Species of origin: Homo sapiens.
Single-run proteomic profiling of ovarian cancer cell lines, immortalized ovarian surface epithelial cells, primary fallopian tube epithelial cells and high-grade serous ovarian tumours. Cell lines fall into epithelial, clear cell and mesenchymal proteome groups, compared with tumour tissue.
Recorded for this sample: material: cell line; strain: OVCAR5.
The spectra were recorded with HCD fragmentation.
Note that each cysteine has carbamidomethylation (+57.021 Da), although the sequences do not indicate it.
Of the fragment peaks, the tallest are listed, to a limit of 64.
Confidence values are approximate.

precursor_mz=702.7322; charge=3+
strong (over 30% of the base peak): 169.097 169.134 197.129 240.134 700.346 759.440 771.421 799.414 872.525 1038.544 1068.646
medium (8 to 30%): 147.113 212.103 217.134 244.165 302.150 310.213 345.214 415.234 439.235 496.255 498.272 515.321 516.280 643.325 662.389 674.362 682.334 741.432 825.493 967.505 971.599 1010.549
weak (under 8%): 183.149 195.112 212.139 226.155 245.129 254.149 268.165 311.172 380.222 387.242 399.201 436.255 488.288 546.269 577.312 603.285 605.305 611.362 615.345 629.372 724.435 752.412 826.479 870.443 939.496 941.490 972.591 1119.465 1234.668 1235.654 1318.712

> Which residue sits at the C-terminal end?
Lysine (K)

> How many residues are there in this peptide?
The peptide is 21 residues long.

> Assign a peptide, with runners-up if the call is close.
PPPFGFGVPAAPVLPFGLTPK
How sure: 99%

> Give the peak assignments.
147.113 y1, 244.165 y2, 345.214 y3, 515.321 y5, 662.389 y6, 759.440 y7, 380.222 y7^2+, 872.525 y8, 971.599 y9, 1068.646 y10, 195.112 b2, 439.235 b4, 496.255 b5, 643.325 b6, 700.346 b7, 799.414 b8, 967.505 b10, 1038.544 b11, 1234.668 b13, 226.155 y2-H2O, 741.432 y7-H2O, 682.334 b7-H2O, 771.421 a8, 1010.549 a11, 169.097 internal PA, 169.134 internal VP-CO, 197.129 internal VP, 217.134 internal PF-CO, 240.134 internal PAA, 245.129 internal PF, 254.149 internal GVP, 268.165 internal VPA, 302.150 internal PFG, 310.213 internal PVL, 399.201 internal PPFG, 415.234 internal LPFG, 436.255 internal PAAPV, 516.280 internal PFGLT, 546.269 internal PPFGF, 605.305 internal PFGFGV

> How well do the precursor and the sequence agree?
With a calculated m/z of 702.7311, the error comes to +1.6 ppm.

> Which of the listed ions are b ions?
b2, b4, b5, b6, b7, b8, b10, b11 and b13.

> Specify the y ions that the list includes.
y1, y2, y3, y5, y6, y7, y8, y9 and y10.